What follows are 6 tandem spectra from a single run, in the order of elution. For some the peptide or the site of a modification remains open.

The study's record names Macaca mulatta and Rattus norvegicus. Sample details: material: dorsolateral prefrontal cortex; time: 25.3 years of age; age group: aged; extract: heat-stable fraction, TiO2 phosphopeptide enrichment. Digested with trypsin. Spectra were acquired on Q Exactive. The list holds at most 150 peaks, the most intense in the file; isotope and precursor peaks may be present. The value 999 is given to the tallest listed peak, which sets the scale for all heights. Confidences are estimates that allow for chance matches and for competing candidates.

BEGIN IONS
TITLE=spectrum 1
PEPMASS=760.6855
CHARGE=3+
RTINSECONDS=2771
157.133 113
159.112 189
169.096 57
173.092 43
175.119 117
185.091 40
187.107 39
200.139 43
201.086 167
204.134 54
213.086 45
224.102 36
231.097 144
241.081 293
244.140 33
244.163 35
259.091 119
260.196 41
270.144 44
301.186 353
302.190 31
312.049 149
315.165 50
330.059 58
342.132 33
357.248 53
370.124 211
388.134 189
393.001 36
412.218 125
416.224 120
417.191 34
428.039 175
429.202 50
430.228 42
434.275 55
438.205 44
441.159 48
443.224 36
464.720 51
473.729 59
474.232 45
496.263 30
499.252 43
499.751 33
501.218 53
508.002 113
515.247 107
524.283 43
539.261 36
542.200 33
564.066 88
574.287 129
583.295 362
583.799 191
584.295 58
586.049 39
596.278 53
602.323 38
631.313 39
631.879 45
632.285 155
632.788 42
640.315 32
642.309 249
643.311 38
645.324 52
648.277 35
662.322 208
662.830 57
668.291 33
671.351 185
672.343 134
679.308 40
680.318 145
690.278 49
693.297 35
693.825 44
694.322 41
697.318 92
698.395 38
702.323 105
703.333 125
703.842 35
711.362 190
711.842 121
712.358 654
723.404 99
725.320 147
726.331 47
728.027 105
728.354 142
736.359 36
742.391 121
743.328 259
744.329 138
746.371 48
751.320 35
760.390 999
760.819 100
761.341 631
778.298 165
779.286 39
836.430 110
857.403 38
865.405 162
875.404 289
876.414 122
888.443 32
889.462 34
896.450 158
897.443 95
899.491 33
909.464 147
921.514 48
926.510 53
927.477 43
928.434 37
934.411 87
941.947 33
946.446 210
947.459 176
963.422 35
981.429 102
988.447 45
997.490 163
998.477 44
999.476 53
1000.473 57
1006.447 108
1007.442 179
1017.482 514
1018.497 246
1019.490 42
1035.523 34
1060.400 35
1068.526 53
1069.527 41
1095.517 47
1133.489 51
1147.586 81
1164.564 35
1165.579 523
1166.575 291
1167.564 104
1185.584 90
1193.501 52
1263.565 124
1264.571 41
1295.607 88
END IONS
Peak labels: 204.134 = y2 +GK, 301.186 = y3 +P, 430.228 = y4 +E, 642.309 = y6 +PD, 1263.565 = y12, 632.285 = y12^2, 703.333 = y14^2 +AA, 315.165 = b3 +KGE, 574.287 = b6 +GTT, 645.324 = b7 +A, 746.371 = b8 +T, 875.404 = b9 +E, 438.205 = b9^2, 946.446 = b10 +A, 473.729 = b10^2, 1017.482 = b11 +A, 1185.584 = b13 +PA, 187.107 = y2-NH3, 412.218 = y4-H2O, 896.450 = y9-H3PO4, 997.490 = y10-H3PO4, 499.252 = y10-H3PO4^2, 1068.526 = y11-H3PO4, 1165.579 = y12-H3PO4, 583.295 = y12-H3PO4^2, 169.096 = b2-NH3, 857.403 = b9-H2O, 429.202 = b9-H2O^2, 928.434 = b10-H2O, 464.720 = b10-H2O^2, 999.476 = b11-H2O, 1000.473 = b11-NH3, 1167.564 = b13-H2O, 981.429 = b20-H2O^2, 728.027 = precursor-H3PO4^3, 270.144 = int PAT, 342.132 = int PDE, 302.190 = y3 M+1, 474.232 = b10^2 M+1, 499.751 = y10-H3PO4^2 M+1, 583.799 = y12-H3PO4^2 M+1, 584.295 = y12-H3PO4^2 M+2, 632.788 = y12^2 M+1, 643.311 = y6 M+1, 876.414 = b9 M+1, 1069.527 = y11-H3PO4 M+1, 1166.575 = y12-H3PO4 M+1, 1264.571 = y12 M+1
Peptide call: KGEGTTATEAAPATGS(+79.97)KPDEPGK
P(correct): 0.95
Close rivals: n/a
Measured neutral mass: 2279.035 Da

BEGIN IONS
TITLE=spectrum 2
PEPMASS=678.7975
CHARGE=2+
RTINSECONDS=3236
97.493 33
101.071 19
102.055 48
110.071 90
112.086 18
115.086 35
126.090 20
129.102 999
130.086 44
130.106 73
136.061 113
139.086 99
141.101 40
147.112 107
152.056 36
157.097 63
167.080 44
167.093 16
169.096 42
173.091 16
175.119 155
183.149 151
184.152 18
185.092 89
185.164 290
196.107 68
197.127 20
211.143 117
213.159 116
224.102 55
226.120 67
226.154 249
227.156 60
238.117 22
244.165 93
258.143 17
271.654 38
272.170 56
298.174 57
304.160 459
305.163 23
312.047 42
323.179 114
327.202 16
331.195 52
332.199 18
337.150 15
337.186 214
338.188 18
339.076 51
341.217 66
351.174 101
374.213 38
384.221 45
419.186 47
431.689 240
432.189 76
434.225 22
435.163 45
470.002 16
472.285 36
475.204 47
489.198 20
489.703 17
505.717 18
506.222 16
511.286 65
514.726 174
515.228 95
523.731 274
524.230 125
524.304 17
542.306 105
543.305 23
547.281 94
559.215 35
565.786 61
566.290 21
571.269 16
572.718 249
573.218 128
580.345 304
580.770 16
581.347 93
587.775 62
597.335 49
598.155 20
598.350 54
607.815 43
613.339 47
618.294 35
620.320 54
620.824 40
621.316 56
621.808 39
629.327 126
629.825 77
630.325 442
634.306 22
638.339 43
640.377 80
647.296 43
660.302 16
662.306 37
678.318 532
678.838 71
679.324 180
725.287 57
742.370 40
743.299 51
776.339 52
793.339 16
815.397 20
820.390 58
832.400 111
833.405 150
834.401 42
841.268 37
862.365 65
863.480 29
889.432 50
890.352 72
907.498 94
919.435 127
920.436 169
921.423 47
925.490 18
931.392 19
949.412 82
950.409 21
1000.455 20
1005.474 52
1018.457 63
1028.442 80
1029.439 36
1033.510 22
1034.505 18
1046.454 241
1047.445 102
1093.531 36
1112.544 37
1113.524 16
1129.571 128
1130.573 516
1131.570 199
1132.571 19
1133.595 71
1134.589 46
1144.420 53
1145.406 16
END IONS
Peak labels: 175.119 = y1 +R, 304.160 = y2 +E, 419.186 = y3 +D, 547.281 = y4 +K, 662.306 = y5 +D, 1144.420 = y9, 572.718 = y9^2, 213.159 = b2 +VL, 862.365 = y7-H3PO4, 431.689 = y7-H3PO4^2, 475.204 = y8-H3PO4^2, 1046.454 = y9-H3PO4, 523.731 = y9-H3PO4^2, 185.164 = a2, 298.174 = int LPS, 598.155 = int PSS(+79.97)MD, 102.055 = E immonium, 112.086 = R-NH3 immonium, 305.163 = y2 M+1, 432.189 = y7-H3PO4^2 M+1, 524.230 = y9-H3PO4^2 M+1, 573.218 = y9^2 M+1
Peptide call: VLPSS(+79.97)MDKDER
P(correct): 0.98
Close rivals: n/a
Measured neutral mass: 1355.580 Da

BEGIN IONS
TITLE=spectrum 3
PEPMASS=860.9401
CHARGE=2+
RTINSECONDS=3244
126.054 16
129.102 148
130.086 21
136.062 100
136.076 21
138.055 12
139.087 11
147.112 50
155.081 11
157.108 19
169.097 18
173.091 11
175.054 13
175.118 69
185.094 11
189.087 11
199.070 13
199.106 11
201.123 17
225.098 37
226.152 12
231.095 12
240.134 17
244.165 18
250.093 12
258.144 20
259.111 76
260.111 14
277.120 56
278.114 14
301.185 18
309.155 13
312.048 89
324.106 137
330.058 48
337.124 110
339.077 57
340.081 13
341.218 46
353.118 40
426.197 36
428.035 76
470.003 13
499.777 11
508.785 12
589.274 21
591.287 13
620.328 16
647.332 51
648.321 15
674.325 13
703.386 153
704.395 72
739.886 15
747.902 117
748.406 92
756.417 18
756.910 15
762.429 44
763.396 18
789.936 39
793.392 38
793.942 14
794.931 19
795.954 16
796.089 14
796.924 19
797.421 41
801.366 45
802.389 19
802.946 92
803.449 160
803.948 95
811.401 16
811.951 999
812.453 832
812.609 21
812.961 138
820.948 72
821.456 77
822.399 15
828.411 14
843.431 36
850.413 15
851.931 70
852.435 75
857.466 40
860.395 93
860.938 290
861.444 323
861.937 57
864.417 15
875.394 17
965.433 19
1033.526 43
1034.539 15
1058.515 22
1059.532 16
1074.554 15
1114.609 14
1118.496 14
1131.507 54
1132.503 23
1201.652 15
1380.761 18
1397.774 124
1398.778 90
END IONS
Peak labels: 147.112 = y1 +K, 647.332 = y6, 857.466 = y8 +PL, 1114.609 = y10 +TR, 1201.652 = y11 +S, 1397.774 = y13 +PV, 324.106 = b2 +RS(+79.97), 864.417 = b7, 1074.554 = b9 +PL, 129.102 = y1-H2O, 130.086 = y1-NH3, 258.144 = y2-NH3, 1380.761 = y13-NH3, 811.951 = precursor-H3PO4^2, 851.931 = precursor-H2O^2, 860.938 = precursor^2, 812.453 = precursor-H3PO4^2 M+1, 812.961 = precursor-H3PO4^2 M+2, 852.435 = precursor-H2O^2 M+1, 861.444 = precursor^2 M+1, 1398.778 = y13 M+1
Peptide call: RS(+79.97)PVSTRPLPSTSQK
P(correct): 0.90
Close rivals: n/a
Measured neutral mass: 1719.866 Da

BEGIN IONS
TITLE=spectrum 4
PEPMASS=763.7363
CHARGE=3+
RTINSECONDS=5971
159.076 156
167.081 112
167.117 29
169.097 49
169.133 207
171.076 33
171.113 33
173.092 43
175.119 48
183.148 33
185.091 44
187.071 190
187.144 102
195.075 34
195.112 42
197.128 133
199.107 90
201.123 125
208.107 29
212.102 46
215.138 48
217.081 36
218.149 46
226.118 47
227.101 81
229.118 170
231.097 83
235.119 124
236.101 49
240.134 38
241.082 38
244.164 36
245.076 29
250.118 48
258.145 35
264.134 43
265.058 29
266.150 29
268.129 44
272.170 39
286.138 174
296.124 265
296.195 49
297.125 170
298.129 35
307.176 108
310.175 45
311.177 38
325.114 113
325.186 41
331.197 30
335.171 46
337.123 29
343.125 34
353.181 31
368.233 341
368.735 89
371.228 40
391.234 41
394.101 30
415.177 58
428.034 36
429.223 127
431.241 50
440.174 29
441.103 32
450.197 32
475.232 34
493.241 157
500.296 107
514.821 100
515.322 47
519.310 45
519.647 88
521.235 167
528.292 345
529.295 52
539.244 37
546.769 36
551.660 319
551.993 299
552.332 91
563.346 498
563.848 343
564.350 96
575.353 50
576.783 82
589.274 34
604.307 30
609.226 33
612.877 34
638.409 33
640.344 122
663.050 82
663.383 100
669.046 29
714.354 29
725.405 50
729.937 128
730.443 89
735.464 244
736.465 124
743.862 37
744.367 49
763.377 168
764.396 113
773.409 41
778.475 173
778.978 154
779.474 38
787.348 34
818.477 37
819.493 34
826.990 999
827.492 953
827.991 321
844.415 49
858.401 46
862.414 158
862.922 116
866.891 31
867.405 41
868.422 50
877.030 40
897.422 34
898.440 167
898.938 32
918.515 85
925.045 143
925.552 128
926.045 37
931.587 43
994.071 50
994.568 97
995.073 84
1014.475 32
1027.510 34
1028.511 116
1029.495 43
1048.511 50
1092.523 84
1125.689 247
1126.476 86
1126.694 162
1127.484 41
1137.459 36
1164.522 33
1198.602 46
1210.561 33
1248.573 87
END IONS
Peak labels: 175.119 = y1 +R, 272.170 = y2 +P, 638.409 = y5 +PLR, 735.464 = y6 +P, 368.233 = y6^2, 931.587 = y8 +PV, 514.821 = y9^2 +P, 1125.689 = y10 +P, 563.346 = y10^2, 612.877 = y11^2 +V, 729.937 = y13^2 +PH, 826.990 = y15^2 +PP, 925.045 = y17^2 +PV, 187.071 = b2 +DA, 441.103 = b4 +SS(+79.97), 818.477 = y15-NH3^2, 343.125 = b4-H3PO4, 440.174 = b5-H3PO4, 539.244 = b6-H3PO4, 159.076 = a2, 391.234 = int PVPP, 429.223 = int PPPH, 431.241 = int PPHV, 528.292 = int PPPHV, 368.735 = y6^2 M+1, 515.322 = y9^2 M+1, 529.295 = int PPPHV M+1, 563.848 = y10^2 M+1, 564.350 = y10^2 M+2, 730.443 = y13^2 M+1, 736.465 = y6 M+1, 827.492 = y15^2 M+1, 827.991 = y15^2 M+2, 925.552 = y17^2 M+1, 926.045 = y17^2 M+2, 1126.694 = y10 M+1
Peptide call: DASS(+79.97)PVPPPHVPPPVPPLRPR
P(correct): 0.85
Close rivals: DAS(+79.97)SPVPPPHVPPPVPPLRPR - 0.15
Localization is not certain.
Measured neutral mass: 2288.187 Da

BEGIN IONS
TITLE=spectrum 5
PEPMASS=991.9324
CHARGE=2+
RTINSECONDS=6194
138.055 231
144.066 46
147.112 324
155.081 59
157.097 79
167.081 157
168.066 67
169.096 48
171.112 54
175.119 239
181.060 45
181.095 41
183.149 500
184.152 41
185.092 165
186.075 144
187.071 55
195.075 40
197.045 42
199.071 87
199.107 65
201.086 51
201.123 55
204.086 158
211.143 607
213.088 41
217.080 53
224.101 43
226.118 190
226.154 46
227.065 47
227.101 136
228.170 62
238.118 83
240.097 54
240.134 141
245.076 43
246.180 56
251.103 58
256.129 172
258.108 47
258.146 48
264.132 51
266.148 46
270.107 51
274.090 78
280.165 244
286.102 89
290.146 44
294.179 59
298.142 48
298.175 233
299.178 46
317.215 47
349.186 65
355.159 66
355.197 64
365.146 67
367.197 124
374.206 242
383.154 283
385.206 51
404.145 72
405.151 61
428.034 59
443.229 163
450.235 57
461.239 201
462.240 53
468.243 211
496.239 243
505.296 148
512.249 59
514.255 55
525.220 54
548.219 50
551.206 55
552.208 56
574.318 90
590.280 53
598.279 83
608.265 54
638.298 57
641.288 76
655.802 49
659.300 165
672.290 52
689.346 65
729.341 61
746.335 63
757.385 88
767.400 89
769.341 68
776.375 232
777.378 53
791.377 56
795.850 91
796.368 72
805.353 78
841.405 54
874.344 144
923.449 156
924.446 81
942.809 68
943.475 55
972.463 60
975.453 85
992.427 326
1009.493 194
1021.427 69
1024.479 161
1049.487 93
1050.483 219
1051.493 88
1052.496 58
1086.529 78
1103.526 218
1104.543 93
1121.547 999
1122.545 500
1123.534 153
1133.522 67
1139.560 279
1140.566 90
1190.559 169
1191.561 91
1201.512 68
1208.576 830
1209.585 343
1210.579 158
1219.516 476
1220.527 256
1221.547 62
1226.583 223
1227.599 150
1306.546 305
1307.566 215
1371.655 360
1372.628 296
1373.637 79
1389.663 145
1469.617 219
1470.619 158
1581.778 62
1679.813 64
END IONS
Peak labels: 147.112 = y1 +K, 246.180 = y2 +V, 317.215 = y3 +A, 505.296 = y5 +TS, 672.290 = y6 +S(+79.97), 874.344 = y8 +SD, 1021.427 = y9 +F, 1219.516 = y11 +PT, 1306.546 = y12 +S, 1469.617 = y13 +Y, 217.080 = b2 +ES, 514.255 = b5 +SPL, 228.170 = y2-H2O, 574.318 = y6-H3PO4, 689.346 = y7-H3PO4, 776.375 = y8-H3PO4, 923.449 = y9-H3PO4, 1024.479 = y10-H3PO4, 1121.547 = y11-H3PO4, 1201.512 = y11-H2O, 1208.576 = y12-H3PO4, 1371.655 = y13-H3PO4, 1581.778 = y15-H3PO4, 199.071 = b2-H2O, 286.102 = b3-H2O, 383.154 = b4-H2O, 496.239 = b5-H2O, 659.300 = b6-H2O, 746.335 = b7-H2O, 240.134 = int SAV-H2O, 258.146 = int SAV, 280.165 = int SPL-H2O, 298.175 = int SPL, 374.206 = int PLY, 385.206 = int SSPL, 461.239 = int SPLY, 299.178 = int SPL M+1, 462.240 = int SPLY M+1, 777.378 = y8-H3PO4 M+1, 924.446 = y9-H3PO4 M+1, 1122.545 = y11-H3PO4 M+1, 1209.585 = y12-H3PO4 M+1, 1210.579 = y12-H3PO4 M+2, 1220.527 = y11 M+1, 1470.619 = y13 M+1
Peptide call: ESSPLYSPTFSDS(+79.97)TSAVK
P(correct): 0.90
Close rivals: n/a
Measured neutral mass: 1981.850 Da

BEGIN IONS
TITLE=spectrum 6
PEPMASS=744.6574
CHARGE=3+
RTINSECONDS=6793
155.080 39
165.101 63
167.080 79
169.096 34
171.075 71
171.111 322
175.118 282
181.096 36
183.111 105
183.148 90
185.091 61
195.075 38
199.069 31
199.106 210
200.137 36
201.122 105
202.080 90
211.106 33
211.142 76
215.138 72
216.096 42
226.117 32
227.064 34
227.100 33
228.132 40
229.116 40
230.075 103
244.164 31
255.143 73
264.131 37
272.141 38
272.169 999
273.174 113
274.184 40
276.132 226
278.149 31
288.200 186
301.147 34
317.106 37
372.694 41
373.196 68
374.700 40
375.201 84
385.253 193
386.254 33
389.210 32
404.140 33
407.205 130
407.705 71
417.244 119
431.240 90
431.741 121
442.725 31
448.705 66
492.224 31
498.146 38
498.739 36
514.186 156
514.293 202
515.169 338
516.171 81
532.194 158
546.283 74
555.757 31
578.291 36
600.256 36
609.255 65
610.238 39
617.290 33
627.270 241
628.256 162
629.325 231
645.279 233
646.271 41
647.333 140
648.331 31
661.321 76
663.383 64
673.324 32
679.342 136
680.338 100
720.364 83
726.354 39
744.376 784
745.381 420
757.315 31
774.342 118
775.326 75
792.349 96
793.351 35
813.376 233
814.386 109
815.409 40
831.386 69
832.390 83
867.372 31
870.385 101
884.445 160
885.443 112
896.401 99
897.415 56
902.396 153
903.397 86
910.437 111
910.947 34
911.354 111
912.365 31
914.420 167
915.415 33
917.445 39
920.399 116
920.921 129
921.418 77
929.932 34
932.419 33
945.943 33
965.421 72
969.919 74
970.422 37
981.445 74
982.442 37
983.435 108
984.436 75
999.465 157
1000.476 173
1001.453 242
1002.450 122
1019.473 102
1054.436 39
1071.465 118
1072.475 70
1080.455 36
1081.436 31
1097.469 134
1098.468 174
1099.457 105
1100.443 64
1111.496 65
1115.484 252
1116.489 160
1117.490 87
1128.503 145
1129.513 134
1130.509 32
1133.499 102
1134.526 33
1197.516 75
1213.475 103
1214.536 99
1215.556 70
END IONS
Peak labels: 175.118 = y1 +R, 272.169 = y2 +P, 385.253 = y3 +I, 514.293 = y4 +E, 629.325 = y5 +D, 911.354 = y7 +S(+79.97)D, 1213.475 = y10 +NST, 965.421 = y16^2, 216.096 = b2 +QS, 532.194 = b5 +SND, 645.279 = b6 +L, 792.349 = b7 +F, 920.399 = b8 +Q, 1019.473 = b9 +V, 1133.499 = b10 +N, 255.143 = y2-NH3, 813.376 = y7-H3PO4, 914.420 = y8-H3PO4, 1115.484 = y10-H3PO4, 1214.536 = y11-H3PO4, 199.069 = b2-NH3, 514.186 = b5-H2O, 515.169 = b5-NH3, 627.270 = b6-H2O, 628.256 = b6-NH3, 774.342 = b7-H2O, 775.326 = b7-NH3, 902.396 = b8-H2O, 1001.453 = b9-H2O, 183.148 = int IP-CO, 200.137 = int QV-CO, 201.122 = int DL-CO, 202.080 = int SN, 211.142 = int IP, 228.132 = int QV, 229.116 = int DL, 230.075 = int ND, 276.132 = int FQ, 301.147 = int VNS, 317.106 = int SND, 375.201 = int FQV, 404.140 = int SSND, 273.174 = y2 M+1, 386.254 = y3 M+1, 516.171 = b5-NH3 M+1, 793.351 = b7 M+1, 814.386 = y7-H3PO4 M+1, 903.397 = b8-H2O M+1, 912.365 = y7 M+1, 915.415 = y8-H3PO4 M+1, 1002.450 = b9-H2O M+1, 1116.489 = y10-H3PO4 M+1, 1117.490 = y10-H3PO4 M+2
Peptide call: QSSNDLFQVNSTS(+79.97)DDEIPR
P(correct): 0.75
Close rivals: QSSNDLFQVNST(+79.97)SDDEIPR - 0.10
Localization is not certain.
Measured neutral mass: 2230.950 Da